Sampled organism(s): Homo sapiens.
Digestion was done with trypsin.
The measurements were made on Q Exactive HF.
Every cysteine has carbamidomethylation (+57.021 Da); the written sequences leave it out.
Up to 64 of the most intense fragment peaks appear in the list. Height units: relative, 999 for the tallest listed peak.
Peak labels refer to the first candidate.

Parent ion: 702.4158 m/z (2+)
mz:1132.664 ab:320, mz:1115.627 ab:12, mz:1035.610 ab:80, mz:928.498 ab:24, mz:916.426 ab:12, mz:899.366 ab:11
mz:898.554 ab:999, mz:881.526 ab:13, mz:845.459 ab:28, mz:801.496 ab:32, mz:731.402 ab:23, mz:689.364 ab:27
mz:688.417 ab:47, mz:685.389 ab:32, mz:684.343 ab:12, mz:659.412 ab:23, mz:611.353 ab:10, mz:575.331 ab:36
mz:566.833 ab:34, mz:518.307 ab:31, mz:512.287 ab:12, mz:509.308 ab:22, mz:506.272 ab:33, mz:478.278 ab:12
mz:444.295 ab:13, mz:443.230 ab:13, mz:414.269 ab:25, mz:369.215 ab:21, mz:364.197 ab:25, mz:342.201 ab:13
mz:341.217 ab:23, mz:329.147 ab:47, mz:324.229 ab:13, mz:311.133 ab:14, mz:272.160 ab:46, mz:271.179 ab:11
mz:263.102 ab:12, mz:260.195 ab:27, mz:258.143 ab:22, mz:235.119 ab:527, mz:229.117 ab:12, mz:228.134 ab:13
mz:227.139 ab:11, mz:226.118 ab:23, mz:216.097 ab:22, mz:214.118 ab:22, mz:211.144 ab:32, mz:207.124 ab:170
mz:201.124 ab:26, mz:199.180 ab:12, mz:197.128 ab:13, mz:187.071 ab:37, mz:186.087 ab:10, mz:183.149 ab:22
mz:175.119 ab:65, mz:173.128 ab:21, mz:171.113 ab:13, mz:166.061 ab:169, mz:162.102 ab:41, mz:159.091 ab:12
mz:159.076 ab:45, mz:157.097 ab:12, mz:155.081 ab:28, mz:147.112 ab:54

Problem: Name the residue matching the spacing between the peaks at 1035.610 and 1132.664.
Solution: With a residue mass of 97.053, proline (P) matches the gap of 97.054.

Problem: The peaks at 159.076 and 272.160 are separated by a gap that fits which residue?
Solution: The residue mass of leucine or isoleucine (L/I) is 113.084, which matches the gap of 113.084.

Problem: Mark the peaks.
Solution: 175.119 is y1, 444.295 is y4, 575.331 is y5, 688.417 is y6, 801.496 is y7, 898.554 is y8, 1035.610 is y9, 518.307 is y9^2, 1132.664 is y10, 566.833 is y10^2, 159.076 is b2, 272.160 is b3, 369.215 is b4, 506.272 is b5, 271.179 is y2-NH3, 881.526 is y8-NH3, 1115.627 is y10-NH3, 341.217 is a4, 478.278 is a5, 157.097 is int(GV), 183.149 is int(IP-CO), 207.124 is int(PH-CO), 211.144 is int(IP), 235.119 is int(PH), 324.229 is int(PLI), 512.287 is int(PLIMG)

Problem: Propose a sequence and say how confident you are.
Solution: SAIPHPLIMGVIR
Probability: 99%

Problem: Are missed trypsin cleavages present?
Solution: None were missed.

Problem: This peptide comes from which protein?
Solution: COP9 signalosome complex subunit 2 (COPS2, P61201), residues 226 to 238.